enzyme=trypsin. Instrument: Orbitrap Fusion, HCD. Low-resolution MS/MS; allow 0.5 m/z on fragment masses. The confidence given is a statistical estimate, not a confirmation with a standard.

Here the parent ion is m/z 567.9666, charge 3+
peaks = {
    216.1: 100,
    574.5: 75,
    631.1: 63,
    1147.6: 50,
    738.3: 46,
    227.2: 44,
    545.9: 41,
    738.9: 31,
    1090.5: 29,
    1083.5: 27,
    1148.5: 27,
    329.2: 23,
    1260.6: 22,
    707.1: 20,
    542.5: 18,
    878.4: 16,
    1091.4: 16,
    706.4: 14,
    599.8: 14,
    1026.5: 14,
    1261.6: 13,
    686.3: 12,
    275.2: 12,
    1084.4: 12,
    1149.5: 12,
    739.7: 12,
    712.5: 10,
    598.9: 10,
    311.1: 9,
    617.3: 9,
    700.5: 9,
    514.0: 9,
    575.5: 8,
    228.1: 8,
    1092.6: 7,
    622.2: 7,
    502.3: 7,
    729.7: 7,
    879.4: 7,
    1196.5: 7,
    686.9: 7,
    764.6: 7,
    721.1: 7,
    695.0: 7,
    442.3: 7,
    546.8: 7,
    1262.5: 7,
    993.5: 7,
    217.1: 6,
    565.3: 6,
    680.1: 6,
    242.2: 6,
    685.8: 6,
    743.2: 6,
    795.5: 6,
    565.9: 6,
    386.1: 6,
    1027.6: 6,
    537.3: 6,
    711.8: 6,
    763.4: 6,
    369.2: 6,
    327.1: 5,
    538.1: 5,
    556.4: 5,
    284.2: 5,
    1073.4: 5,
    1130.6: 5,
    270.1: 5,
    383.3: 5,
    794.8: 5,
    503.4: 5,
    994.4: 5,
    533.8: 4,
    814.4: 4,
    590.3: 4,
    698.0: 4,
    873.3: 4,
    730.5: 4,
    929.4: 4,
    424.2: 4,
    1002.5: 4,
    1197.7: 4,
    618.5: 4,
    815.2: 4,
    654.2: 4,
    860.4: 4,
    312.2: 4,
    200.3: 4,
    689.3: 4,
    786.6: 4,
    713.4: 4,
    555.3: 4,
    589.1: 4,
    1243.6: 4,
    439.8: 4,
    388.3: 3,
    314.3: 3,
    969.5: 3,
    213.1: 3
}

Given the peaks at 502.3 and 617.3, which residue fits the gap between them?
The separation is 115.0, consistent with aspartate (D) at residue mass 115.0.

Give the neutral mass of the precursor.
1700.878 Da, where the mass equals 3 times (m/z − 1.00728).

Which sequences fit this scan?
IISQLGPDNM[Oxidation]DNLKK
Confidence in the match: confident

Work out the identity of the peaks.
227.2: b2, 275.2: y2, 314.3: b3, 388.3: y3, 439.8: y7(2+), 442.3: b4, 502.3: y4, 545.9: y9(2+), 555.3: b5, 574.5: y10(2+), 617.3: y5, 618.5: y5 iso1, 631.1: y11(2+), 686.3: y12-NH3(2+) or y12-H2O(2+), 695.0: y12(2+), 738.3: y13(2+), 878.4: y7, 879.4: y7 iso1, 993.5: y8, 994.4: y8 iso1, 1090.5: y9, 1091.4: y9 iso1, 1147.6: y10, 1148.5: y10 iso1, 1260.6: y11, 1261.6: y11 iso1

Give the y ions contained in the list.
y2, y3, y4, y5, y7, y8, y9, y10, y11, y12 and y13.

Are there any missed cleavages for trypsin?
1 skipped, after K14.

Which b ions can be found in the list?
b2, b3, b4 and b5.

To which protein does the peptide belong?
Basic transcription factor 3 (BTF3, Q9SMW7), residues 100 to 114; it is shared, with other genes numbering 3.